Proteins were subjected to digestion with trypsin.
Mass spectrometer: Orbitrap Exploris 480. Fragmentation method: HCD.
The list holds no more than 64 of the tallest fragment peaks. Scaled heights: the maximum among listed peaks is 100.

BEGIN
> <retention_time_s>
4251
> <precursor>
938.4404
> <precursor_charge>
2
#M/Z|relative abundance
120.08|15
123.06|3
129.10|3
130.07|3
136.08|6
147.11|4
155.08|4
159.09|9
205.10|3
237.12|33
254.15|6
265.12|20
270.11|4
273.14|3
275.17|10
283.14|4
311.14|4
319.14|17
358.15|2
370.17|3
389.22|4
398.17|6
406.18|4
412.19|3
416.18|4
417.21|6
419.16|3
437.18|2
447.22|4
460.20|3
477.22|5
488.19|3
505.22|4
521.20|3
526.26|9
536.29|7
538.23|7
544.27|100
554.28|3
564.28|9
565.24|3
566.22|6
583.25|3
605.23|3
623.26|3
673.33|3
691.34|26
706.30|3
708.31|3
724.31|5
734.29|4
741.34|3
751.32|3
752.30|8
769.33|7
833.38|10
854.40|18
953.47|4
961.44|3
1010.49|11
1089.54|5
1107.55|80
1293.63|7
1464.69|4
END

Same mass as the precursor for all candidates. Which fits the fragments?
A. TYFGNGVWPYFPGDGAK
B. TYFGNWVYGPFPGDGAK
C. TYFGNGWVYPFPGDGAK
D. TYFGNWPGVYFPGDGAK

D, which is TYFGNWPGVYFPGDGAK.

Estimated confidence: 0.99
What each peak is: 147.11 y1+; 275.17 y3+; 447.22 y5+; 544.27 y6+; 691.34 y7+; 854.40 y8+; 953.47 y9+; 1010.49 y10+; 1107.55 y11+; 554.28 y11++; 1293.63 y12+; 1464.69 y14+; 265.12 b2+; 412.19 b3+; 583.25 b5+; 769.33 b6+; 129.10 y1-H2O+; 526.26 y6-H2O+; 673.33 y7-H2O+; 1089.54 y11-H2O+; 565.24 b5-H2O+; 566.22 b5-NH3+; 751.32 b6-H2O+; 752.30 b6-NH3+; 237.12 a2+; 741.34 a6+; 155.08 internal PG; 205.10 internal FG; 254.15 internal PGV; 270.11 internal PGD; 283.14 internal YF-CO; 311.14 internal YF; 319.14 internal FGN; 358.15 internal GNW; 398.17 internal PGDGA; 417.21 internal PGVY; 505.22 internal FGNW; 564.28 internal PGVYF; 120.08 imm. F; 136.08 imm. Y; 159.09 imm. W